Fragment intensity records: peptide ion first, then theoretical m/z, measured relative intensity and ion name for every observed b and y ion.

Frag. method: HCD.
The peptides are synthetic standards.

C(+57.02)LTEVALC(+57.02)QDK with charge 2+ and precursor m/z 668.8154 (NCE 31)
[147.113 10000] (y1)
[274.122 4365] (b2)
[332.160 670] (y5++)
[375.170 2722] (b3)
[532.258 98] (y9++)
[550.229 3745] (y4)
[603.281 595] (b5)
[663.313 2727] (y5)
[734.350 5283] (y6)
[787.402 31] (b7)
[833.419 1661] (y7)
[962.461 6128] (y8)
[1063.509 7896] (y9)
[1176.593 144] (y10)

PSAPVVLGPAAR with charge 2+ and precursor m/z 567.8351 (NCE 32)
[175.119 10000] (y1)
[185.092 2583] (b2)
[246.156 80] (y2)
[256.129 2544] (b3)
[342.214 184] (y7++)
[414.246 1072] (y4)
[440.274 2001] (y9++)
[471.267 3987] (y5)
[475.793 594] (y10++)
[551.319 928] (b6)
[584.352 3223] (y6)
[683.420 2654] (y7)
[782.488 1198] (y8)
[818.477 207] (b9)
[879.541 6074] (y9)
[950.578 1028] (y10)
[1037.610 1581] (y11)

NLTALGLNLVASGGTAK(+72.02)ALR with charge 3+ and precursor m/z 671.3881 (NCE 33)
[175.119 1495] (y1)
[228.134 2712] (b2)
[280.182 115] (y4++)
[288.203 591] (y2)
[315.700 198] (y5++)
[329.182 801] (b3)
[359.240 1049] (y3)
[366.224 112] (y6++)
[400.219 551] (b4)
[466.762 175] (y9++)
[513.303 540] (b5)
[559.356 1510] (y4)
[570.325 836] (b6)
[630.393 1445] (y5)
[683.409 1235] (b7)
[731.441 802] (y6)
[788.462 2544] (y7)
[797.452 1820] (b8)
[827.462 251] (b17++)
[845.484 4766] (y8)
[910.536 1927] (b9)
[932.516 5942] (y9)
[1003.553 10000] (y10)
[1102.621 2284] (y11)
[1215.706 394] (y12)
[1329.749 458] (y13)

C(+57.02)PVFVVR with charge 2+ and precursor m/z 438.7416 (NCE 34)
[175.119 3308] (y1)
[258.091 580] (b2)
[274.187 1096] (y2)
[357.159 1906] (b3)
[358.726 1092] (y6++)
[373.256 2793] (y3)
[520.324 10000] (y4)
[619.393 7417] (y5)
[716.445 3555] (y6)